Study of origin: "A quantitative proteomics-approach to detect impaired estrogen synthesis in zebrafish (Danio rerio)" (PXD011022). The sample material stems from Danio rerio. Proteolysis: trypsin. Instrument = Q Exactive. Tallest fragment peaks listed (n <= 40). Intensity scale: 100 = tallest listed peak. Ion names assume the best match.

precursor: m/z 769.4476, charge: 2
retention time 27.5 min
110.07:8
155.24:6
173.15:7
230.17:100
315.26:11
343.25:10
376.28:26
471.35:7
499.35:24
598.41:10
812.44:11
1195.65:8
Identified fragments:
376.28 → y1
812.44 → y5
1195.65 → y9
343.25 → b1
499.35 → b3
598.41 → b4
315.26 → a1
471.35 → a3
230.17 → whole tag
Peptide: [+229.1629]-IGVVQYSGEK[+229.1629]
P(correct): 99%
PTMs: a TMT 6/10/11-plex tag on the N-terminus and a TMT 6/10/11-plex tag on K10 | Elemental formula: C64[13C]8H118N14[15N]2O20 | Precursor mass error: -7.2 ppm | Explained intensity: 91% | Bond coverage: 5 of 9 | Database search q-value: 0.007 | Protein match: Collagen alpha-1(VI) chain (col6a1, A0AB32U3A8) | Residues: 687-696 | Taxon: Danio rerio | Precursor neutral mass: 1536.881 Da | Residues whose order the peaks leave open: G2-V3, Y6-E9